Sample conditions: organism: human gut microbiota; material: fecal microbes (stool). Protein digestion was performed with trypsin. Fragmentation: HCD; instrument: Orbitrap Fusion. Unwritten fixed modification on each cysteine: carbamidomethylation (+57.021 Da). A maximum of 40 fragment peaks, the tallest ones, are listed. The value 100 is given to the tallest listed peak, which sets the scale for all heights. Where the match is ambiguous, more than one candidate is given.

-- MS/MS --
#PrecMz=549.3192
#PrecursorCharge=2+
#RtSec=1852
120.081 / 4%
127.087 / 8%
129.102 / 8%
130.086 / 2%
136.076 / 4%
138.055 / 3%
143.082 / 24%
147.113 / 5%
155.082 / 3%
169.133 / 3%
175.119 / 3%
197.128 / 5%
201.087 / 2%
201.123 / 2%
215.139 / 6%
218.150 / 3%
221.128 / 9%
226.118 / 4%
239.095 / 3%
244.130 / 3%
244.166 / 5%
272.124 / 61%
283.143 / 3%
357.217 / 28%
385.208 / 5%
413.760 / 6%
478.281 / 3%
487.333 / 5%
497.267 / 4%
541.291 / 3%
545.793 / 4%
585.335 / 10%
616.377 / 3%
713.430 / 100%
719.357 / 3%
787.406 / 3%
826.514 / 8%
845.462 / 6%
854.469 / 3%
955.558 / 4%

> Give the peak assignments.
713.430	y6
272.124	b3
357.217	y6^2
143.082	b2
129.102	y1-H2O
826.514	y7
413.760	y7^2
385.208	b4
487.333	y4
147.113	y1
955.558	y8
616.377	y5
478.281	y8^2
244.130	a3
201.087	internal AE
130.086	y1-NH3

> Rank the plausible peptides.
AAEIPEAIRK
ID confidence: 0.99
Close rivals: -

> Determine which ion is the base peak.
Peak at m/z 713.430, assigned y6: the last 6 residues (PEAIRK), charge 1+.